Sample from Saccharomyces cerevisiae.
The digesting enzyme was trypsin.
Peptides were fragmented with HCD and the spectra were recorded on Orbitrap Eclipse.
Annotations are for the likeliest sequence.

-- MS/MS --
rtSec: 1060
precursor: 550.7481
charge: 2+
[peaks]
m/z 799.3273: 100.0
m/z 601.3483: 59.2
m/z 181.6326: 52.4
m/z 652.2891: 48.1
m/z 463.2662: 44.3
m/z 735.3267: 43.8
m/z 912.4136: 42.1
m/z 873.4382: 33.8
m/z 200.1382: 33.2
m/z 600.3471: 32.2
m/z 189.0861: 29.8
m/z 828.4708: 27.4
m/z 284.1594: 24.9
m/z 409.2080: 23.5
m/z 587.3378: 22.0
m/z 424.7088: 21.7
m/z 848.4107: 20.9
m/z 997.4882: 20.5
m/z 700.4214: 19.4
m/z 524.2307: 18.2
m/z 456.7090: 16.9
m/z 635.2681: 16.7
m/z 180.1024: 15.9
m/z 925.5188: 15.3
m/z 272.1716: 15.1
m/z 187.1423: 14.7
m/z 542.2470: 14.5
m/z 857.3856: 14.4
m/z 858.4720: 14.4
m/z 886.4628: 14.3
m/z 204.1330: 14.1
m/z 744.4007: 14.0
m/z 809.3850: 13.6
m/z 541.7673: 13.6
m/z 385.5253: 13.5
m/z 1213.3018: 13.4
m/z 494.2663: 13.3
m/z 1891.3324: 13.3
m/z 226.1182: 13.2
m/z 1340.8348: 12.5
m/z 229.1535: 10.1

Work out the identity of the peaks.
409.2080 -> y3 | 524.2307 -> y4 | 652.2891 -> y5 | 799.3273 -> y6 | 912.4136 -> y7 | 456.7090 -> y7++ | 189.0861 -> b2 | 635.2681 -> y5-NH3 | 735.3267 -> y6-CH4SO | 848.4107 -> y7-CH4SO | 424.7088 -> y7-CH4SO++ | 284.1594 -> b3-H2O

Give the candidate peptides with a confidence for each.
{"STIM(ox)QDFDK": "99%"}

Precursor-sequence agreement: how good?
Error -3.6 ppm vs. calculated m/z 550.7501.

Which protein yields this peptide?
Meiotic sister chromatid recombination protein 1 (MSC1, Q03104), residues 419 to 427.

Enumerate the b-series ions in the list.
b2.